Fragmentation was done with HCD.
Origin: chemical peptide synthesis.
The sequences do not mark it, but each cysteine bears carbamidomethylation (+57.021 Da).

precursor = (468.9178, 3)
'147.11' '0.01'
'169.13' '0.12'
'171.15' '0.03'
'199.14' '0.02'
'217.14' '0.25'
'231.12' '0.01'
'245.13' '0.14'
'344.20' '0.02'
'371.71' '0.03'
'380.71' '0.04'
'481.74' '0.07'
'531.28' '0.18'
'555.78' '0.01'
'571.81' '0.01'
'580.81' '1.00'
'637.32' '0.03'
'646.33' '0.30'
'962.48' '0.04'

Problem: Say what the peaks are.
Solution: 147.11 -> y1 | 380.71 -> y6++ | 962.48 -> y8 | 481.74 -> y8++ | 531.28 -> y9++ | 580.81 -> y10++ | 646.33 -> y11++ | 245.13 -> b2 | 344.20 -> b3 | 371.71 -> y6-H2O++ | 571.81 -> y10-H2O++ | 217.14 -> a2 | 171.15 -> int(VV-CO) | 199.14 -> int(VV) | 231.12 -> int(MV)

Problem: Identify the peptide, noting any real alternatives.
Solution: LMVVSDEKENIK (0.99)

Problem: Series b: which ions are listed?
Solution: b2 and b3.

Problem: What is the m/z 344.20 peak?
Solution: m/z 344.20: b3, the first 3 residues (LMV), charge 1+.

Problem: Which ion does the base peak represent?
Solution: Peak m/z 580.81 -> y10++: the last 10 residues (VVSDEKENIK), charge 2+.